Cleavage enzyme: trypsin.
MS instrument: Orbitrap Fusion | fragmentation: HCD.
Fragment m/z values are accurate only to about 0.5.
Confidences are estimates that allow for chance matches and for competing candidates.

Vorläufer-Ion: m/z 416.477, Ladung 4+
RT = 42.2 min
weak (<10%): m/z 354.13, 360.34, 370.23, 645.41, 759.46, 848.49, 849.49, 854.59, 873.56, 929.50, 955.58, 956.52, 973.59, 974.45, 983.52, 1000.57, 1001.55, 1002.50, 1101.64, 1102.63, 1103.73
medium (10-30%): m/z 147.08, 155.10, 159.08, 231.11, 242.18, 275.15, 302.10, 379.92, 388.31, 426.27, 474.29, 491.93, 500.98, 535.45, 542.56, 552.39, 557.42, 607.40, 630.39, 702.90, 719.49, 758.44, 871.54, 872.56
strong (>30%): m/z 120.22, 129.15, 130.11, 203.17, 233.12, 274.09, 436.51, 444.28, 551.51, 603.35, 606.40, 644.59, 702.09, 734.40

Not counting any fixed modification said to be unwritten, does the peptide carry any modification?
No, none to report.

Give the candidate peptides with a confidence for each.
FLDWTELKRPTEK (prob. 99%)

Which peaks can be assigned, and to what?
120.22,Imm-F
129.15,y1-H2O
147.08,y1
159.08,Imm-W
233.12,a2
379.92,y6(2+)
436.51,y7(2+)
444.28,b7-H2O(2+)
474.29,y4
491.93,y8-H2O(2+)
500.98,y8(2+)
542.56,y9-H2O(2+)
551.51,y9(2+)
630.39,y5
644.59,y10(2+)
702.09,y11(2+)
758.44,y6 or y12(2+)
854.59,y7-NH3
871.54,y7
983.52,y8-NH3
1000.57,y8
1001.55,y8+i
1101.64,y9
1102.63,y9+i

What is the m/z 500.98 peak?
For m/z 500.98, the assignment is y8(2+): the last 8 residues (ELKRPTEK), charge 2+.

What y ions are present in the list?
y1, y4, y5, y6, y7, y8, y9, y10 and y11.

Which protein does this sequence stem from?
Supervillin (Svil, Q8K4L3), residues 1635 to 1647.